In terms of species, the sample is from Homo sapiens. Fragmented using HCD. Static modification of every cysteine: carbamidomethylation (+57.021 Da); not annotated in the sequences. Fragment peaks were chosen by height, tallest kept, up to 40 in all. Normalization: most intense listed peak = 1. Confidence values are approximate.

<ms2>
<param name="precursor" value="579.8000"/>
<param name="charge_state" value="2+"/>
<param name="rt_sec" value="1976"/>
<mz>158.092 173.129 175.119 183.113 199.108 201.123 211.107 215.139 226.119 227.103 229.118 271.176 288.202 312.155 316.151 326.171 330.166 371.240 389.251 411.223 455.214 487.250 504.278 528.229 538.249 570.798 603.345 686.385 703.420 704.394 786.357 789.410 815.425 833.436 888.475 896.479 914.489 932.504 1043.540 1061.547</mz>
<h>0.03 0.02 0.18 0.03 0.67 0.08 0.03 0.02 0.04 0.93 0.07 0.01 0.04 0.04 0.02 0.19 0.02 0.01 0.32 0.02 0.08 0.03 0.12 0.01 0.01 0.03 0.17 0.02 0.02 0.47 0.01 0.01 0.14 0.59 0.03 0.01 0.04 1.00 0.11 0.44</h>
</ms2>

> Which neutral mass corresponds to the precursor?
1157.585 Da = 2 × (m/z − 1.00728).

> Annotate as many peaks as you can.
175.12 y1
288.20 y2
389.25 y3
504.28 y4
603.35 y5
704.39 y6
833.44 y7
932.50 y8
1061.55 y9
227.10 b2
326.17 b3
455.21 b4
158.09 y1-17
271.18 y2-17
371.24 y3-18
487.25 y4-17
686.39 y6-18
815.43 y7-18
914.49 y8-18
1043.54 y9-18
538.25 b5-18
199.11 a2
570.80 p-18^2
173.13 internal TV-28
183.11 internal TV-18
201.12 internal TV
215.14 internal TL
229.12 internal Q[Deamidated]V
312.16 internal VET-18
316.15 internal TVD
330.17 internal VET

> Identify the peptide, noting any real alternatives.
1. PQ[Deamidated]VETVDTLR | 0.99

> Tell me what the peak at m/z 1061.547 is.
That peak, m/z 1061.547, is y9: the last 9 residues (QVETVDTLR), charge 1+.

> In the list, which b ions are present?
b2, b3 and b4.